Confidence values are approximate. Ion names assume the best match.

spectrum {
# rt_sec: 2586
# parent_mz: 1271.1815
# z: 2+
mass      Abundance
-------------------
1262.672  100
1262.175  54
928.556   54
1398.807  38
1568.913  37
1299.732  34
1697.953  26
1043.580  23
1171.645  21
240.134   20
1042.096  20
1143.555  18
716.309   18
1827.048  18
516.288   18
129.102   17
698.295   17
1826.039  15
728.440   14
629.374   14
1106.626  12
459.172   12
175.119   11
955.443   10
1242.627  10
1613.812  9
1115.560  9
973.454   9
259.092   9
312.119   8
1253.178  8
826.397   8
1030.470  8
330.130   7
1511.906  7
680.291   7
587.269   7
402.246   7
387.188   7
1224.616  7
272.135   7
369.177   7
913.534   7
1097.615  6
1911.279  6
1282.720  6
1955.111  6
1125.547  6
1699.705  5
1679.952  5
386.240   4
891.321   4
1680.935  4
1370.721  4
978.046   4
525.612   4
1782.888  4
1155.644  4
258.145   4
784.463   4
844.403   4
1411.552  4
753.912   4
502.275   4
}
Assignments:
  1262.672 precursor-NH3++
  1262.175 precursor-H2O++
  928.556 y8
  1398.807 y12
  1568.913 y14
  1299.732 y11
  1697.953 y15
  1043.580 y9
  1171.645 y10
  240.134 internal EK-H2O
  1042.096 y18++
  1143.555 b10
  716.309 b6
  1827.048 y16 M+1
  516.288 y4
  698.295 b6-H2O
  1826.039 y16
  728.440 y6
  629.374 y5
  1106.626 y19++
  459.172 b4
  175.119 y1
  955.443 b8-H2O
  1242.627 b11
  1613.812 b14
  1115.560 a10
  973.454 b8
  259.092 internal EE
  312.119 b3-H2O
  826.397 b7-H2O
  1030.470 b9
  330.130 b3
  1511.906 y13
  587.269 b5
  402.246 y3
  387.188 internal EEK
  1224.616 b11-H2O
  272.135 y2-NH3
  369.177 internal EEK-H2O
  913.534 y16++
  1097.615 y19-H2O++
  1282.720 y11-NH3
  1955.111 y17
  1125.547 b10-H2O
  1679.952 y15-H2O
  386.240 internal KEK
  1680.935 y15-NH3
  1370.721 b12
  978.046 y17++
  258.145 internal EK
  844.403 b7
Peptide matches:
- EAEEKEKEGIVKQDSLVINLNR (0.99)
Chemical formula: C108H185N31O39
Calculated monoisotopic mass: 2540.3446 Da
Precursor mass error: +1.5 ppm
Backbone bonds with an ion: 17 of 21
Taxon: Homo sapiens
Observed mass: 2540.348 Da

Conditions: Species sampled: Homo sapiens. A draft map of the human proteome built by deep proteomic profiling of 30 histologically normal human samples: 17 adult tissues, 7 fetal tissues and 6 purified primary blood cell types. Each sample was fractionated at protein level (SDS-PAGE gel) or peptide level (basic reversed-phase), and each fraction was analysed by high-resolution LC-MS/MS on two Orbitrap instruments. Conditions of this sample: clinical group: histologically normal; time: fetal; material: ovary; extract: basic reversed-phase peptide fractionation; method: basic reversed-phase fractionation, LTQ Orbitrap Elite; fraction: 08. Digestion of the proteins employed trypsin. MS/MS fragmentation: HCD.